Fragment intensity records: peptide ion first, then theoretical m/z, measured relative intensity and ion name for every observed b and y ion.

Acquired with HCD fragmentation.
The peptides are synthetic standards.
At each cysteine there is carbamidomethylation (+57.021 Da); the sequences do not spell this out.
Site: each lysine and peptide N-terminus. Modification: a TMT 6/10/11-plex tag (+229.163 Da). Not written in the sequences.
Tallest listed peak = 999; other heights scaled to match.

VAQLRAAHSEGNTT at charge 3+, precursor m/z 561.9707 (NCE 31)
120.066 | 200 y(1) / 221.113 | 384 y(2) / 329.239 | 61 b(1) /
335.156 | 15 y(3) / 399.263 | 92 b(5)²⁺ / 400.276 | 46 b(2) /
434.782 | 46 b(6)²⁺ / 470.301 | 231 b(7)²⁺ / 528.334 | 31 b(3) /
538.830 | 999 b(8)²⁺ / 582.346 | 277 b(9)²⁺ / 608.252 | 15 y(6) /
641.418 | 15 b(4) / 646.867 | 461 b(10)²⁺ / 675.378 | 415 b(11)²⁺ /
732.399 | 784 b(12)²⁺ / 782.923 | 31 b(13)²⁺

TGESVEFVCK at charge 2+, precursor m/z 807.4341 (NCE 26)
331.218 | 599 b(1) / 376.276 | 779 y(1) / 388.239 | 170 b(2) /
517.282 | 949 b(3) / 536.306 | 999 y(2) / 604.314 | 509 b(4) /
635.375 | 669 y(3) / 703.382 | 599 b(5) / 782.443 | 889 y(4) /
832.425 | 909 b(6) / 911.486 | 709 y(5) / 979.493 | 679 b(7) /
1010.554 | 400 y(6) / 1078.562 | 679 b(8) / 1097.586 | 629 y(7) /
1238.592 | 250 b(9) / 1283.650 | 639 y(9)

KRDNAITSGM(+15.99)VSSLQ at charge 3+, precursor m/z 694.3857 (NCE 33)
147.076 | 999 y(1) / 260.160 | 360 y(2) / 347.193 | 50 y(3) /
429.782 | 70 b(3)²⁺ / 434.225 | 50 y(4) / 522.322 | 20 b(5)²⁺ /
533.293 | 10 y(5) / 578.864 | 90 b(6)²⁺ / 629.388 | 70 b(7)²⁺ /
672.904 | 50 b(8)²⁺ / 701.414 | 260 b(9)²⁺ / 774.932 | 789 b(10)²⁺ /
824.466 | 270 b(11)²⁺ / 858.556 | 30 b(3) / 867.982 | 200 b(12)²⁺ /
911.498 | 310 b(13)²⁺ / 968.040 | 90 b(14)²⁺

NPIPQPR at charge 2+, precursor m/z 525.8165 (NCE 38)
175.119 | 148 y(1) / 272.172 | 185 y(2) / 344.213 | 999 b(1) /
441.266 | 148 b(2) / 497.283 | 333 y(4) / 554.350 | 703 b(3) /
707.420 | 777 y(6) / 779.461 | 259 b(5)

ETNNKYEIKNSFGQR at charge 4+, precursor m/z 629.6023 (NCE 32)
175.119 | 799 y(1) / 359.213 | 200 b(1) / 523.306 | 400 b(5)²⁺ /
589.846 | 599 y(8)²⁺ / 603.356 | 599 b(9)³⁺ / 604.837 | 200 b(6)²⁺ /
610.021 | 200 y(11)³⁺ / 641.370 | 400 b(10)³⁺ / 669.359 | 599 b(7)²⁺ /
670.381 | 599 b(11)³⁺ / 719.403 | 400 b(12)³⁺ / 719.732 | 799 y(14)³⁺ /
738.411 | 200 b(13)³⁺ / 781.097 | 999 b(14)³⁺

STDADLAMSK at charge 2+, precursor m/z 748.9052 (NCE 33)
317.202 | 250 b(1) / 376.276 | 460 y(1) / 418.250 | 70 b(2) /
463.308 | 390 y(2) / 533.277 | 959 b(3) / 594.348 | 360 y(3) /
604.314 | 100 b(4) / 665.385 | 360 y(4) / 719.341 | 999 b(5) /
778.469 | 739 y(5) / 832.425 | 290 b(6) / 893.496 | 130 y(6) /
903.462 | 410 b(7) / 964.534 | 649 y(7) / 1034.503 | 280 b(8) /
1079.560 | 100 y(8) / 1121.535 | 90 b(9) / 1180.608 | 90 y(9)

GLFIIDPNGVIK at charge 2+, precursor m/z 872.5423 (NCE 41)
287.192 | 340 b(1) / 376.276 | 549 y(1) / 400.276 | 589 b(2) /
489.360 | 350 y(2) / 547.344 | 999 b(3) / 588.428 | 50 y(3) /
645.450 | 160 y(4) / 660.428 | 559 b(4) / 759.493 | 60 y(5) /
773.512 | 170 b(5) / 856.545 | 669 y(6) / 888.539 | 629 b(6) /
971.572 | 70 y(7) / 1084.656 | 40 y(8) / 1099.635 | 20 b(8) /
1156.656 | 30 b(9) / 1197.740 | 10 y(9) / 1255.725 | 20 b(10)

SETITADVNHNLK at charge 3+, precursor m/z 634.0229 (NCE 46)
317.202 | 190 b(1) / 370.734 | 40 y(4)²⁺ / 376.276 | 629 y(1) /
446.245 | 519 b(2) / 489.360 | 480 y(2) / 547.292 | 999 b(3) /
603.403 | 460 y(3) / 660.377 | 490 b(4) / 740.462 | 60 y(4) /
761.424 | 250 b(5) / 832.461 | 100 b(6) / 854.505 | 20 y(5) /
947.488 | 649 b(7) / 1046.557 | 50 b(8) / 1160.600 | 40 b(9)

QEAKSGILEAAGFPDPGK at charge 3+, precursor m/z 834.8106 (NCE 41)
120.081 | 60 imm F / 265.679 | 80 y(3)²⁺ / 358.229 | 60 b(1) /
376.276 | 180 y(1) / 433.297 | 100 y(2) / 458.287 | 40 b(4)²⁺ /
487.271 | 80 b(2) / 501.803 | 30 b(5)²⁺ / 530.350 | 999 y(3) /
558.308 | 40 b(3) / 586.856 | 230 b(7)²⁺ / 643.398 | 190 b(8)²⁺ /
645.377 | 40 y(4) / 707.919 | 360 b(9)²⁺ / 742.430 | 110 y(5) /
743.438 | 190 b(10)²⁺ / 778.956 | 90 b(11)²⁺ / 807.467 | 100 b(12)²⁺ /
915.566 | 20 b(4) / 946.520 | 20 y(7) / 1017.557 | 10 y(8) /
1059.620 | 30 b(6) / 1172.704 | 20 b(7) / 1285.788 | 10 b(8) /
1414.831 | 10 b(9)